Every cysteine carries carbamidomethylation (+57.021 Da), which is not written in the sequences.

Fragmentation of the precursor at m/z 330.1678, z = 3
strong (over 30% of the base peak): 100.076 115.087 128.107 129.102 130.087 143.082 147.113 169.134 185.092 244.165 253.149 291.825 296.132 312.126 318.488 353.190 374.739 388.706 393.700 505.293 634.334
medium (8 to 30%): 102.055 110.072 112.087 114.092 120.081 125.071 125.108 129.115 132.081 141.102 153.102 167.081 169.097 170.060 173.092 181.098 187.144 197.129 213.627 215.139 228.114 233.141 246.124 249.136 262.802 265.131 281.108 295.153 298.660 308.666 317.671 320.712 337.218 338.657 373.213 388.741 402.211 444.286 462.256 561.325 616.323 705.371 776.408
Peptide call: DPAAEARMK - 0.99
Precursor error: +0.8 ppm
Matched intensity: 41%
Protein: Dolichyl-diphosphooligosaccharide--protein glycosyltransferase subunit 1 (RPN1, P04843)
Position in protein: 466-474
Taxon: Homo sapiens
Residues the ladder does not order: A6-M8
Assigned peaks: imm(E) 102.055, imm(R-NH3) 112.087, y1-H2O 129.102, imm(R) 129.115, y1-NH3 130.087, y1 147.113, a2 185.092, y4(2+) 253.149, y8(3+) 291.825, y5-H2O(2+) 308.666, y5(2+) 317.671, y6(2+) 353.190, y7(2+) 388.706, y4 505.293, y5-H2O 616.323, y5 634.334, y6 705.371, y7 776.408

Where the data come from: The sample was taken from Homo sapiens. Conditions of this sample: method: Q Exactive, LC-MS/MS. Enzyme: trypsin. Ion dissociation was performed by HCD.